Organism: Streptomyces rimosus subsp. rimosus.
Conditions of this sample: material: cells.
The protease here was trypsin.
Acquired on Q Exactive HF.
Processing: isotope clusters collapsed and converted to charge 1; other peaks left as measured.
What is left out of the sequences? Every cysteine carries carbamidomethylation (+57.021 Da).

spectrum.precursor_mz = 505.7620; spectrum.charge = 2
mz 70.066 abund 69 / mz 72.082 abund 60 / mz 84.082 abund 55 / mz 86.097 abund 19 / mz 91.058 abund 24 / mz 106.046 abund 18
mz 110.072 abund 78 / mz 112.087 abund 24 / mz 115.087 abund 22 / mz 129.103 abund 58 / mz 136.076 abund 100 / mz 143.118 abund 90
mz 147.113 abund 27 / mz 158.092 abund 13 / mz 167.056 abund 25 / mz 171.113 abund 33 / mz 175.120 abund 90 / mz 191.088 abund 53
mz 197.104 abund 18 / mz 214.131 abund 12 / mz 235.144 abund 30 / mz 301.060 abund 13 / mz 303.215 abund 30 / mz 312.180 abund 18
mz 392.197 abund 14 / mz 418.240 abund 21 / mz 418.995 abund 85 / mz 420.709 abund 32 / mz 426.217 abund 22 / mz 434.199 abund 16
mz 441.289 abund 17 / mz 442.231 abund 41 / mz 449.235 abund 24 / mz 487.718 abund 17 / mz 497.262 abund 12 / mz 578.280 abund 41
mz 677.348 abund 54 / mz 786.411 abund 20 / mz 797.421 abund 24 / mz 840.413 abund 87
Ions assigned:
175.120	y1
312.180	y2
449.235	y3
578.280	y4
677.348	y5
840.413	y6
420.709	y6^2
171.113	b2
158.092	y1-NH3
143.118	a2
72.082	immonium V
110.072	immonium H
112.087	immonium R-NH3
136.076	immonium Y
Assignment: AVYVEHHR
Confidence in the match: 99%
Not ruled out: none close
Elemental formula: C45H67N15O12; Theoretical neutral mass: 1009.5094 Da; Precursor mass error: +0.1 ppm; Explained intensity: 49%; Backbone bonds with an ion: 6 of 7; From protein: Sarcosine/dimethylglycine N-methyltransferase (SRIMR7_31190, A0ABY3ZB26); Position in protein: 219-226; Stretches of unproven order: A1-V2